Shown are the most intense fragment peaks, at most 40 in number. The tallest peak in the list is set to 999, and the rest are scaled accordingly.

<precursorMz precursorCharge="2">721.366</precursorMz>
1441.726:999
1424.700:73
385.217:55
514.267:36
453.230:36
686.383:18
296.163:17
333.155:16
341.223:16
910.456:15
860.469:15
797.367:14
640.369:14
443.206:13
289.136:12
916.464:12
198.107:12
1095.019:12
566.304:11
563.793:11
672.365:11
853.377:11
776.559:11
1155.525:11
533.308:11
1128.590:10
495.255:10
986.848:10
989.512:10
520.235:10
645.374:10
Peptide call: RLDFLSQEFMR (90%)
Mods: none
Monoisotopic mass: 1440.7184 Da
Explained intensity: 78%
Bond coverage: 5 of 10
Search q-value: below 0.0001
Observed mass: 1440.717 Da
Residues the ladder does not order: R1-D3, S6-Q7, F9-R11
Interpreted peaks:
453.230: y3
797.367: y6
910.456: y7
385.217: b3
645.374: b5
860.469: b7
989.512: b8
495.255: b8++
289.136: y2-NH3
1155.525: y9-NH3
1441.726: precursor

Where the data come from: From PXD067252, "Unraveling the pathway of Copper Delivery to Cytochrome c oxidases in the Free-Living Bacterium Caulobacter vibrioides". Sample from Caulobacter vibrioides NA1000. Sample details: strain: NA1000; material: whole cells. Proteins were subjected to digestion with trypsin. Which instrument? timsTOF Pro.